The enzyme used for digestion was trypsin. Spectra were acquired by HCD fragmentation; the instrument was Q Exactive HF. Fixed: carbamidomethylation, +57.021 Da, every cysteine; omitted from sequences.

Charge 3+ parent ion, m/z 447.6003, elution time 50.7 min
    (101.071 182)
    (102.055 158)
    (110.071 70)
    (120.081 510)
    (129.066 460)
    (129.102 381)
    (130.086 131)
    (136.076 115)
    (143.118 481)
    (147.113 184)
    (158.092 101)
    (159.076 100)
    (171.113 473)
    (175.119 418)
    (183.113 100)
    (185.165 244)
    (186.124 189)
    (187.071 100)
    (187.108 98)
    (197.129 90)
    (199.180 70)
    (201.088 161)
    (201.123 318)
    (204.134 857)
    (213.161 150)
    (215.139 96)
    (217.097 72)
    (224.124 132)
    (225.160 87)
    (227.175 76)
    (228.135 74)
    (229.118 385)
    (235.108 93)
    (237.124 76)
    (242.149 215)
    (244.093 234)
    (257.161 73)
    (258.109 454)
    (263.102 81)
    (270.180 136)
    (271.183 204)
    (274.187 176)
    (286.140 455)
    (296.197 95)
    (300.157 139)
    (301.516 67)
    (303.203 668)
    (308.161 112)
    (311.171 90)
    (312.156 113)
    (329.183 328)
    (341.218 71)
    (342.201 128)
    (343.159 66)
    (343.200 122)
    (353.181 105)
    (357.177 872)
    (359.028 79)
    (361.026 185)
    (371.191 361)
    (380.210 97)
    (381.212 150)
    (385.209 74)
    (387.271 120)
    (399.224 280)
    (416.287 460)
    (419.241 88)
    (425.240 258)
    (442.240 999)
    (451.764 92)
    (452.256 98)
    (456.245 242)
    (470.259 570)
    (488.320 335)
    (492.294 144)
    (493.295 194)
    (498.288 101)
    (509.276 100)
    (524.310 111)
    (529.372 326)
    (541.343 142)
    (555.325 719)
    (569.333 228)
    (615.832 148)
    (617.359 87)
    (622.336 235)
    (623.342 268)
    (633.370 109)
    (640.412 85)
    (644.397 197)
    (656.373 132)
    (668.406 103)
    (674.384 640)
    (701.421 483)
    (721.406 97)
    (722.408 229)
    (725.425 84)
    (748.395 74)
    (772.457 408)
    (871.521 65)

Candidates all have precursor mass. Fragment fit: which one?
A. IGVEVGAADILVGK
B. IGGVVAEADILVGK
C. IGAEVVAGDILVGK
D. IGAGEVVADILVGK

Selected: C, IGAEVVAGDILVGK. The number of matched b and y ions is 10 for A, 8 for B, 14 for C and 8 for D.

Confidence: firm
Labelled peaks:
m/z 102.055: imm. E
m/z 129.102: y1-H2O
m/z 130.086: y1-NH3
m/z 143.118: a2
m/z 147.113: y1
m/z 171.113: b2
m/z 186.124: y2-H2O
m/z 187.108: y2-NH3
m/z 204.134: y2
m/z 228.135: int. VAG
m/z 242.149: b3
m/z 244.093: int. AGD
m/z 258.109: int. GAE
m/z 270.180: int. VVA
m/z 286.140: int. GDI
m/z 300.157: int. AEV
m/z 303.203: y3
m/z 342.201: int. DIL
m/z 343.159: int. VAGD
m/z 343.200: a4
m/z 353.181: b4-H2O
m/z 357.177: int. GAEV
m/z 371.191: b4
m/z 399.224: int. AEVV
m/z 416.287: y4
m/z 470.259: b5
m/z 529.372: y5
m/z 569.333: b6
m/z 644.397: y6
m/z 701.421: y7
m/z 772.457: y8
m/z 871.521: y9